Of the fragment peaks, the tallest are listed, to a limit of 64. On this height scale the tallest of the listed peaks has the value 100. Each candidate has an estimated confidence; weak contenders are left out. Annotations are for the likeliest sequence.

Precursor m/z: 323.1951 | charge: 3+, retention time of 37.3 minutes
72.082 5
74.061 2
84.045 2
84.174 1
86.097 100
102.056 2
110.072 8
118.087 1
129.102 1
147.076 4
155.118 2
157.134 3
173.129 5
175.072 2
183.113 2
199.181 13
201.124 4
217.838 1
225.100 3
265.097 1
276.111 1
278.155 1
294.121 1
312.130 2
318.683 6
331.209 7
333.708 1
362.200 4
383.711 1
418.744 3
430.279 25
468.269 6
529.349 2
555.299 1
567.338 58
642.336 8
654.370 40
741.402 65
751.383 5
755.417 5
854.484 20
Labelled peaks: 72.082 [imm V], 86.097 [imm L/I], 110.072 [imm H], 118.087 [y1], 173.129 [a2], 183.113 [b2-H2O], 201.124 [b2], 225.100 [int. SH], 318.683 [y6-H2O++], 418.744 [y8-H2O++], 430.279 [y4], 567.338 [y5], 654.370 [y6], 854.484 [y8]
Interpretation: ISLSHGRVV, 85%
Chemical formula: C42H74N14O12
Theoretical neutral mass: 966.5611 Da
Precursor mass error: +2.5 ppm
Order not shown by the fragments: G6-V8

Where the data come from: Source organism: Homo sapiens. Sample conditions: extract: MHC class I immunoprecipitated peptides. No enzymatic digestion preceded the measurement of these peptides. Note that the instrument was orbitrap.